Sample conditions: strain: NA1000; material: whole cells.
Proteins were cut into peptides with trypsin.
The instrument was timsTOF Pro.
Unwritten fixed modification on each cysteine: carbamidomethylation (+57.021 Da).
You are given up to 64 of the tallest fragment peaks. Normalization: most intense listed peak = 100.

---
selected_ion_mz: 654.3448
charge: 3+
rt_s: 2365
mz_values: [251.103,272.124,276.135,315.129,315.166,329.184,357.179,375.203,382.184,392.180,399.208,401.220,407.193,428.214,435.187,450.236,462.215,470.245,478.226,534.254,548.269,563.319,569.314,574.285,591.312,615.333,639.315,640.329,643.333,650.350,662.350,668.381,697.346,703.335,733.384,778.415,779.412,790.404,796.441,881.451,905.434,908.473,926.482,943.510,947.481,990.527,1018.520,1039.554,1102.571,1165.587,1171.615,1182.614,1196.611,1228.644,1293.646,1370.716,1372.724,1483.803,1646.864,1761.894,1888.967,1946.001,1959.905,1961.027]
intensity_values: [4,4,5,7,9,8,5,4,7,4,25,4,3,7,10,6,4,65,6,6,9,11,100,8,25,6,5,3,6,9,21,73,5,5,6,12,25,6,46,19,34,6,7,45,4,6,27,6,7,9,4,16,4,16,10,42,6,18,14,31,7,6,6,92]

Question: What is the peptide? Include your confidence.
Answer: AKDYIAAGDIFQVVASHR (confidence 99%)

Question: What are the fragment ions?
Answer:
276.135	internal FQ
315.129	internal AAGD
315.166	b3
357.179	internal AGDI
375.203	internal FQV
382.184	y3-NH3
392.180	internal DYI
399.208	y3
407.193	internal KDY
450.236	a4
470.245	y4
478.226	b4
563.319	a5
569.314	y5
574.285	b5-NH3
591.312	b5
650.350	y12²⁺
662.350	b6
668.381	y6
733.384	b7
779.412	y7-NH3
790.404	b8
796.441	y7
881.451	y16²⁺
905.434	b9
926.482	y8-NH3
943.510	y8
990.527	a10
1018.520	b10
1165.587	b11
1171.615	y10
1228.644	y11
1293.646	b12
1370.716	y13
1483.803	y14
1646.864	y15
1761.894	y16
1961.027	precursor

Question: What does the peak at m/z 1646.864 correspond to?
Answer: m/z 1646.864 represents y15, namely the last 15 residues (YIAAGDIFQVVASHR), charge 1+.